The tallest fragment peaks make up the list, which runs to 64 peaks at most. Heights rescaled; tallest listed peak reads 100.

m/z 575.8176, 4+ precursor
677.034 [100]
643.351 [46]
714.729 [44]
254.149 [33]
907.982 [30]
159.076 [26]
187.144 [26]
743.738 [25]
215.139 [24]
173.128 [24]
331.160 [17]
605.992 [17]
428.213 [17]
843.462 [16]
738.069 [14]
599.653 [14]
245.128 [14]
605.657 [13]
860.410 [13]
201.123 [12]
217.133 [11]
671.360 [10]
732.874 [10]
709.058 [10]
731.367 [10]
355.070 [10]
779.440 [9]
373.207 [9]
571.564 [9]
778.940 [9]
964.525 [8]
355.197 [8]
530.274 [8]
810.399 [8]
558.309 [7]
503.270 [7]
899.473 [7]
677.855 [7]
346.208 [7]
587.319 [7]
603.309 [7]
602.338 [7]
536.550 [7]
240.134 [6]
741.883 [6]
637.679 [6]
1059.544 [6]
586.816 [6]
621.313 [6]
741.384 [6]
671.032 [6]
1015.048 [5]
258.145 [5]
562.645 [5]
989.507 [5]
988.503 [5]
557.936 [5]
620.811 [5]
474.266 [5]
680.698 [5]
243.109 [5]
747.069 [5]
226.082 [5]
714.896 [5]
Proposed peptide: ASLTLEEKQKLAKEQEQAQK
Estimated confidence: firm
Formula: C98H170N28O35
Calculated monoisotopic mass: 2299.2383 Da
Precursor error: +1.3 ppm
Share of listed intensity explained: 72%
Taxon: Homo sapiens
Fragment annotation:
677.034 [100] "y17^3+"
643.351 [46] "y16^3+"
714.729 [44] "y18^3+"
254.149 [33] "b3-H2O"
907.982 [30] "y15^2+"
159.076 [26] "b2"
187.144 [26] "internal LT-CO"
743.738 [25] "y19^3+"
215.139 [24] "internal LT"
173.128 [24] "internal SL-CO"
331.160 [17] "?"
605.992 [17] "y15^3+ isotope"
428.213 [17] "?"
843.462 [16] "y14^2+"
738.069 [14] "?"
599.653 [14] "?"
245.128 [14] "?"
605.657 [13] "y15^3+"
860.410 [13] "y7"
201.123 [12] "internal SL"
217.133 [11] "?"
671.360 [10] "?"
732.874 [10] "?"
709.058 [10] "?"
731.367 [10] "y6"
355.070 [10] "?"
779.440 [9] "y13^2+ isotope"
373.207 [9] "b4"
571.564 [9] "precursor-NH3^4+"
778.940 [9] "y13^2+"
964.525 [8] "y16^2+"
355.197 [8] "b4-H2O"
530.274 [8] "y9^2+"
810.399 [8] "?"
558.309 [7] "?"
503.270 [7] "?"
899.473 [7] "y15-NH3^2+"
677.855 [7] "?"
346.208 [7] "y3"
587.319 [7] "y10^2+ isotope"
603.309 [7] "y5"
602.338 [7] "?"
536.550 [7] "?"
240.134 [6] "?"
741.883 [6] "?"
637.679 [6] "?"
1059.544 [6] "y9"
586.816 [6] "y10^2+"
621.313 [6] "?"
741.384 [6] "?"
671.032 [6] "?"
1015.048 [5] "y17^2+"
258.145 [5] "y2-NH3"
562.645 [5] "y14^3+"
989.507 [5] "y8 isotope"
988.503 [5] "y8"
557.936 [5] "?"
620.811 [5] "?"
474.266 [5] "y4"
680.698 [5] "?"
243.109 [5] "?"
747.069 [5] "?"
226.082 [5] "?"
714.896 [5] "y12^2+"

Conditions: The sample under study is from Homo sapiens. Sample details: strain: A549; material: cells; treatment: TNF-alpha; extract: FLAG-TNF receptor complex pull-down, in-gel digestion; method: SILAC labelling; fraction: 3. The proteins underwent trypsin digestion. How were the ions fragmented? By HCD.